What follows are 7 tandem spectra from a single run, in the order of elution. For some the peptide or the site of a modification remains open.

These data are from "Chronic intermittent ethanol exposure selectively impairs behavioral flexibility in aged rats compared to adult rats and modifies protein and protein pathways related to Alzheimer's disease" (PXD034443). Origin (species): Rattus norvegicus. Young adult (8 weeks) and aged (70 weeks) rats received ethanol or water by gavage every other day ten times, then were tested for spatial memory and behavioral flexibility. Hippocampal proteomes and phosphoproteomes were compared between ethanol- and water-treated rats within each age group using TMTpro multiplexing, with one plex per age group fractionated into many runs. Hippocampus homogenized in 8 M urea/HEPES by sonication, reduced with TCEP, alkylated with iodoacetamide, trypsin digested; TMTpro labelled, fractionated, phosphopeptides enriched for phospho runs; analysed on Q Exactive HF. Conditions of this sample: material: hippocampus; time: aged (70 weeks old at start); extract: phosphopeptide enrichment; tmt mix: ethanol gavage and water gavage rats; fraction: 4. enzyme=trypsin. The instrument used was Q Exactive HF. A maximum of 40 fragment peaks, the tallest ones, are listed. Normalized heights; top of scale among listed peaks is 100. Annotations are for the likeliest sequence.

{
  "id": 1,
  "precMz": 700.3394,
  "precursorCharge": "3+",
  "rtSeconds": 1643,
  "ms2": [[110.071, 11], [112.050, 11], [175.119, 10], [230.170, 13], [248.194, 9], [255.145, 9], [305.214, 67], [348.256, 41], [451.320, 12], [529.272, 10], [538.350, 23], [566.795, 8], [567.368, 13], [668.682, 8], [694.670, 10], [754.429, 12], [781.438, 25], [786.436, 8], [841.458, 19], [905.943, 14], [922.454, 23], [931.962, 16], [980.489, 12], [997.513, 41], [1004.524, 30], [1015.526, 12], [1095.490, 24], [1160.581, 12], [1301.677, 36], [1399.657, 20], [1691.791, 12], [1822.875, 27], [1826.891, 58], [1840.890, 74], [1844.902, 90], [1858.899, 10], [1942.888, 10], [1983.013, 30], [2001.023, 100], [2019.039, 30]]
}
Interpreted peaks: 110.07 is immonium H; 305.21 is tag ion; 451.32 is y1; 538.35 is y2; 694.67 is precursor-NH3+++; 754.43 is y4; 781.44 is b4-H3PO4; 841.46 is y5; 997.51 is b6-H3PO4; 1004.52 is y6; 1095.49 is b6; 1160.58 is b7-H3PO4
Assignment: [TMTpro]-HRNS[Phospho]TDYSSESK[TMTpro]
Probability: 95%
Competing matches: [TMTpro]-HRNST[Phospho]DYSSESK[TMTpro] (5%)
The peaks do not settle the modification site.
Elemental formula: C72[13C]14H138N21[15N]4O33P | Share of listed intensity explained: 29% | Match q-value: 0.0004

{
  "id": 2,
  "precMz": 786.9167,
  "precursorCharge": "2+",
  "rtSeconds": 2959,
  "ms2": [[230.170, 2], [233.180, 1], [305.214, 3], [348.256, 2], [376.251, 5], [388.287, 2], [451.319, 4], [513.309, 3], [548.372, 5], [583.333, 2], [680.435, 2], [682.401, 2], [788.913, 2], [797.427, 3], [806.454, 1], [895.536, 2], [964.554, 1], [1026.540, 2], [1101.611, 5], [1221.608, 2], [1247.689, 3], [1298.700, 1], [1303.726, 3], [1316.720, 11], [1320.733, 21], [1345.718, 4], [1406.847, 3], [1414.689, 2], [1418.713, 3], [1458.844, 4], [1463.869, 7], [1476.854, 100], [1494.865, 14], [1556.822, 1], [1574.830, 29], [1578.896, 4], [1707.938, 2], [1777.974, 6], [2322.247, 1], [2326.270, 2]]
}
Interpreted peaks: 305.21 is tag ion; 348.26 is a1; 376.25 is b1; 451.32 is y1; 513.31 is b2
Assignment: [TMTpro]-AHS[Phospho]VDVEK[TMTpro]
Probability: 90%
Elemental formula: C53[13C]14H112N13[15N]4O23P | Share of listed intensity explained: 6% | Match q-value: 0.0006 | Source protein: Centriole, cilia and spindle-associated protein (Ccsap, A0ABK0LGN9) | Location: 315-322 | Taxon: Rattus norvegicus

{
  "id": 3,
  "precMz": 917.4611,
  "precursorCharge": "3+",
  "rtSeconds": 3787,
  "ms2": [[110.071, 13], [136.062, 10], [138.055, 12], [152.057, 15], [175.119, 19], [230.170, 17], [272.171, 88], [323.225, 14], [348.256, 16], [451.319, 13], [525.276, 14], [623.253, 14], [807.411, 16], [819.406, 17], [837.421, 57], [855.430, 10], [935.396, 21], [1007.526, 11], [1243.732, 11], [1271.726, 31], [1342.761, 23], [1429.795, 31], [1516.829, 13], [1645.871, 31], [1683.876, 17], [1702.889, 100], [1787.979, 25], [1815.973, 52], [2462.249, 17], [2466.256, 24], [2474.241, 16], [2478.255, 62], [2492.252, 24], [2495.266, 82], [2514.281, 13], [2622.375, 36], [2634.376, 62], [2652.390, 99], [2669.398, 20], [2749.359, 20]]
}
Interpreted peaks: 175.12 is y1; 272.17 is y2; 525.28 is y5-H3PO4; 623.25 is y5; 837.42 is y8-H3PO4; 935.40 is y8; 1007.53 is y10-H3PO4; 1243.73 is a6; 1271.73 is b6; 1342.76 is b7; 1429.80 is b8; 1516.83 is b9; 1645.87 is b10; 1702.89 is b11; 1787.98 is a12; 1815.97 is b12; 2478.26 is b19-H3PO4
Assignment: [TMTpro]-K[TMTpro]LSSSC[Carbamidomethyl]ASSEGLPSQPSS[Phospho]PR
Probability: 90%
Competing matches: [TMTpro]-K[TMTpro]LSSSC[Carbamidomethyl]ASSEGLPSQPS[Phospho]SPR (5%)
The peaks do not settle the modification site.
Elemental formula: C99[13C]14H191N28[15N]4O42PS | Share of listed intensity explained: 51% | Source protein: DNA helicase B (Helb, D4AAN8) | Location: 931-950 | Taxon: Rattus norvegicus

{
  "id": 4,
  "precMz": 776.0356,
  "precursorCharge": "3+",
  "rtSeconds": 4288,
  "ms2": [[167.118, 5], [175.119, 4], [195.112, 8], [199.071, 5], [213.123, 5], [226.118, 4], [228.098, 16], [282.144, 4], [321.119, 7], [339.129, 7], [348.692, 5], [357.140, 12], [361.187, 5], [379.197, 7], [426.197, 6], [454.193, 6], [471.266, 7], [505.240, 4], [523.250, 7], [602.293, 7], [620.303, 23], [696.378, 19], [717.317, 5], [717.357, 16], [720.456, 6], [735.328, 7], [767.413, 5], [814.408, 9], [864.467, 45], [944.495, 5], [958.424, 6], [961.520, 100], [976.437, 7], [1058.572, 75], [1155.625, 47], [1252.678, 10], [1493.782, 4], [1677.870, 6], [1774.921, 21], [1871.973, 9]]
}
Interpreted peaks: 167.12 is internal-PP-CO; 175.12 is y1; 195.11 is internal-PP; 199.07 is b2-H3PO4; 226.12 is internal-PQ; 282.14 is internal-PPS; 348.69 is y6++; 357.14 is b4-H3PO4; 379.20 is internal-PPPS; 426.20 is internal-PSPSG; 454.19 is b5-H3PO4; 471.27 is y4; 523.25 is internal-PPSPSG; 696.38 is y6; 735.33 is b8-H3PO4; 767.41 is y7; 864.47 is y8; 944.50 is y9-NH3; 961.52 is y9; 976.44 is b11-H3PO4; 1058.57 is y10; 1155.63 is y11; 1252.68 is y12; 1493.78 is y15; 1677.87 is y17; 1774.92 is y18; 1871.97 is y19
Assignment: [Acetyl]-S[Phospho]SGTPPPSPSGPPPPPAPQPQAR
Probability: 50%
Competing matches: [Acetyl]-SSGT[Phospho]PPPSPSGPPPPPAPQPQAR (30%); [Acetyl]-SS[Phospho]GTPPPSPSGPPPPPAPQPQAR (15%)
The peaks do not settle the modification site.
Source protein: Wolframin ER transmembrane glycoprotein (Wfs1, E9PT53) | Location: 55-77 | Taxon: Rattus norvegicus

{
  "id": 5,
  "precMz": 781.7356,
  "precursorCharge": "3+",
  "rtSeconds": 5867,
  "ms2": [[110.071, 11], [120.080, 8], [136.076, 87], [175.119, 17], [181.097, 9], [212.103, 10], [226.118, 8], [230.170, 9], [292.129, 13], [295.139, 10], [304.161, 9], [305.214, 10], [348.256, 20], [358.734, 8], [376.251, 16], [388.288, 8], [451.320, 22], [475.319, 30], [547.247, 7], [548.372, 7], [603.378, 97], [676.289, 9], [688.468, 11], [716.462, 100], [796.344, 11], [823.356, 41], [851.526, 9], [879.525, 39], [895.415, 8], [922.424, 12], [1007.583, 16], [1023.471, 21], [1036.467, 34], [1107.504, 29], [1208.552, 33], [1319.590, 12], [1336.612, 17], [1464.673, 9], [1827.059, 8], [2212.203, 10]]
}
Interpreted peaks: 120.08 is immonium F; 136.08 is immonium Y; 175.12 is y1; 292.13 is internal-YQ; 304.16 is y2; 305.21 is tag ion; 348.26 is a1; 376.25 is b1; 475.32 is b2; 547.25 is y4; 603.38 is b3; 676.29 is y5; 688.47 is a4; 716.46 is b4; 823.36 is y6; 851.53 is a5; 879.53 is b5; 922.42 is y7; 1007.58 is b6; 1036.47 is y8; 1107.50 is y9; 1208.55 is y10; 1319.59 is y11-NH3; 1336.61 is y11; 1464.67 is y12
Assignment: [TMTpro]-AVQLYQQTANVFENEER
Probability: 99%
Elemental formula: C96[13C]7H160N26[15N]2O34 | Share of listed intensity explained: 81% | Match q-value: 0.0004

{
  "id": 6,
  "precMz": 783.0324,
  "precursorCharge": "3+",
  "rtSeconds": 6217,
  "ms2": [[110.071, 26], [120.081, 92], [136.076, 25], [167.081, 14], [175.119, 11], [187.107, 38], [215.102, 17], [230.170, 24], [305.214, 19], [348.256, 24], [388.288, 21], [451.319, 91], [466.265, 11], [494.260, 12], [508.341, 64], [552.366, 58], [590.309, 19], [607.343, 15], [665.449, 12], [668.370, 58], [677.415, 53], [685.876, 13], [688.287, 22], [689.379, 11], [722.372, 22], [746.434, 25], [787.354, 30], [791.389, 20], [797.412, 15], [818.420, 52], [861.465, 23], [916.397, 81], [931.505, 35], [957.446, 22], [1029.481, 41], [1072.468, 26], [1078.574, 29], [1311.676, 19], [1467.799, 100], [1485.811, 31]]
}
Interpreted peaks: 120.08 is immonium F; 187.11 is internal-VD-CO; 215.10 is internal-VD; 305.21 is tag ion; 451.32 is y1; 508.34 is y2; 590.31 is b3-H3PO4; 668.37 is y3; 688.29 is b3; 689.38 is b4-H3PO4; 787.35 is b4; 797.41 is y4; 818.42 is b5-H3PO4; 916.40 is b5; 931.51 is b6-H3PO4; 957.45 is y5; 1029.48 is b6; 1072.47 is y6; 1078.57 is b7-H3PO4
Assignment: [TMTpro]-SS[Phospho]EVEIFVDC[Carbamidomethyl]EC[Carbamidomethyl]GK[TMTpro]
Probability: 75%
Competing matches: [TMTpro]-S[Phospho]SEVEIFVDC[Carbamidomethyl]EC[Carbamidomethyl]GK[TMTpro] (25%)
The peaks do not settle the modification site.
Source protein: Tryptophan 5-hydroxylase 2 (Tph2, Q8CGU9) | Location: 98-111 | Taxon: Rattus norvegicus

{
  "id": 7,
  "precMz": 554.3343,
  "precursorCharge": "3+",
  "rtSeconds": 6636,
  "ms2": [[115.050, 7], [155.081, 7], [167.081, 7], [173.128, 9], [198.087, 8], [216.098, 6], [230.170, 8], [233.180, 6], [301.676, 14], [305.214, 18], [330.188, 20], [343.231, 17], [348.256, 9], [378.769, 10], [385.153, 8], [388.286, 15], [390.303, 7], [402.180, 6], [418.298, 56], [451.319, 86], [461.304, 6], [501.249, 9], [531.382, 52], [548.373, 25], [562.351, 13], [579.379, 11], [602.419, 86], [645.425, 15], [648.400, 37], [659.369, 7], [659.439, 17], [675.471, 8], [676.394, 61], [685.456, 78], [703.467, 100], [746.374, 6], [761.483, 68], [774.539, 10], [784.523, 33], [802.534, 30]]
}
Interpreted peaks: 305.21 is tag ion; 390.30 is a1; 418.30 is b1; 451.32 is y1; 531.38 is b2; 562.35 is y2-NH3; 579.38 is y2; 602.42 is b3; 648.40 is y3-H3PO4; 675.47 is a4; 685.46 is b4-H2O; 703.47 is b4; 746.37 is y3; 761.48 is y4-H3PO4; 774.54 is a5; 784.52 is b5-H2O; 802.53 is b5
Assignment: [TMTpro]-LLATVLS[Phospho]QK[TMTpro]
Probability: 99%
Elemental formula: C60[13C]14H132N13[15N]4O22P | Share of listed intensity explained: 70% | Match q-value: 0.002 | Source protein: Caskin-1 (Caskin1, Q8VHK2) | Location: 414-422 | Taxon: Rattus norvegicus